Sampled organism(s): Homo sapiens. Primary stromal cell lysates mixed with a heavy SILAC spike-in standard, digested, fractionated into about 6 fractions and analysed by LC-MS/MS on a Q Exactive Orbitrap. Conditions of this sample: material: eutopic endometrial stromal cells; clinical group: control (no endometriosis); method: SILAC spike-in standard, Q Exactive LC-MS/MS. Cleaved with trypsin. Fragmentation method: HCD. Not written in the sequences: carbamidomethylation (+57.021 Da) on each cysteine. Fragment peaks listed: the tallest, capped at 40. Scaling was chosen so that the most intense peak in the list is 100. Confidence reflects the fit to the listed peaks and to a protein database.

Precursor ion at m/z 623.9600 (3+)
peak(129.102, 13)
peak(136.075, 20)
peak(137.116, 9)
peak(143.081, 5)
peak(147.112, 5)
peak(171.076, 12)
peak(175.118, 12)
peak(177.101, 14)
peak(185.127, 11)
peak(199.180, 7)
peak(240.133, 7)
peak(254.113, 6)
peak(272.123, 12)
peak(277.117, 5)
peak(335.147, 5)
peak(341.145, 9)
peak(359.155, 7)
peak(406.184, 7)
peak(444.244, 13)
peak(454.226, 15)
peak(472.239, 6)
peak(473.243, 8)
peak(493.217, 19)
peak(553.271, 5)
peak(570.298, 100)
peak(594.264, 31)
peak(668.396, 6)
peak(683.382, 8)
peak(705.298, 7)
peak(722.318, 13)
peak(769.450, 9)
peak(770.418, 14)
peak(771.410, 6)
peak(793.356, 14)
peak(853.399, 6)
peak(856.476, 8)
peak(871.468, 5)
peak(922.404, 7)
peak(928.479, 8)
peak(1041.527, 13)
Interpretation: Q[Deamidated]KLTAEFEEAQTSACR [highly likely] or QKLTAEFEEAQTSACR picked at isotope +1 [less likely]
The extra dalton could be deamidation or an isotope peak.
Modified residues: deamidation on Q1 | Elemental formula: C77H124N22O30S | Monoisotopic mass: 1868.8574 Da | Explained intensity: 25% | Bonds covered: 8 of 15 | Taxon: Homo sapiens | Neutral mass: 1868.858 Da
Peak identities (top candidate):
peak(129.102, 13) ?
peak(136.075, 20) ?
peak(137.116, 9) ?
peak(143.081, 5) ?
peak(147.112, 5) ?
peak(171.076, 12) ?
peak(175.118, 12) y1
peak(177.101, 14) ?
peak(185.127, 11) ?
peak(199.180, 7) ?
peak(240.133, 7) b2-H2O
peak(254.113, 6) ?
peak(272.123, 12) ?
peak(277.117, 5) ?
peak(335.147, 5) y2
peak(341.145, 9) ?
peak(359.155, 7) ?
peak(406.184, 7) y3
peak(444.244, 13) ?
peak(454.226, 15) ?
peak(472.239, 6) ?
peak(473.243, 8) ?
peak(493.217, 19) y4
peak(553.271, 5) ?
peak(570.298, 100) ?
peak(594.264, 31) y5
peak(668.396, 6) ?
peak(683.382, 8) ?
peak(705.298, 7) y6-NH3
peak(722.318, 13) y6
peak(769.450, 9) ?
peak(770.418, 14) ?
peak(771.410, 6) ?
peak(793.356, 14) y7
peak(853.399, 6) ?
peak(856.476, 8) ?
peak(871.468, 5) ?
peak(922.404, 7) y8
peak(928.479, 8) ?
peak(1041.527, 13) ?